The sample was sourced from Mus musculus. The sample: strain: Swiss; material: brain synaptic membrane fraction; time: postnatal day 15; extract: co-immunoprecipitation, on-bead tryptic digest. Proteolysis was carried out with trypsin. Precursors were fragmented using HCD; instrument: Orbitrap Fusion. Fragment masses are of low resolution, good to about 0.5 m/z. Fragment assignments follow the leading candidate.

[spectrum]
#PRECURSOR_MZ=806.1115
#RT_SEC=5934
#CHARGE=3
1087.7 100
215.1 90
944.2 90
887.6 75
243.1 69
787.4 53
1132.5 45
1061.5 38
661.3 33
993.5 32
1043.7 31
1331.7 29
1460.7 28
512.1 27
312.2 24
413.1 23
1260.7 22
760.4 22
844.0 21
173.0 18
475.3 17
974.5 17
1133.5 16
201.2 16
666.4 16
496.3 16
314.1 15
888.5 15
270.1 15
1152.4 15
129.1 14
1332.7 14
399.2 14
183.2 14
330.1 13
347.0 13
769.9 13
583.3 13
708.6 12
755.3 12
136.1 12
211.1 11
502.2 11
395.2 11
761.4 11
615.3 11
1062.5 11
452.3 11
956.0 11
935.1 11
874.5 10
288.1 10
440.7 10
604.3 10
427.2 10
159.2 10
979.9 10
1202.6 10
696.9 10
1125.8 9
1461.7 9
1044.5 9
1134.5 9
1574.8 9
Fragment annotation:
- y1-18, 129.1
- a2, 215.1
- b2, 243.1
- b3-18, 312.2
- b3, 330.1
- y3, 347.0
- b4-18, 413.1
- y4, 475.3
- a5, 502.2
- y5, 604.3
- y6, 661.3
- y13^2, 666.4
- y7, 760.4
- y7+i, 761.4
- y15^2, 787.4
- y16^2, 844.0
- y17^2, 887.6
- y18-18^2, 935.1
- y18^2, 944.2
- y9, 974.5
- y19^2, 993.5
- y10, 1061.5
- y10+i, 1062.5
- y21^2, 1087.7
- y11, 1132.5
- y11+i, 1133.5
- y22^2, 1152.4
- y12, 1260.7
- y13, 1331.7
- y13+i, 1332.7
- y14, 1460.7
- y14+i, 1461.7
First choice: LESTVLSILEAQASTLVGEKAEK, probability 0.99
Formula: C105H182N26O38 | Mass error: +0.8 ppm | Matched intensity: 71% | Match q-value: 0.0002 | Neutral mass: 2415.313 Da | Order not shown by the fragments: T15-L16, A21-K23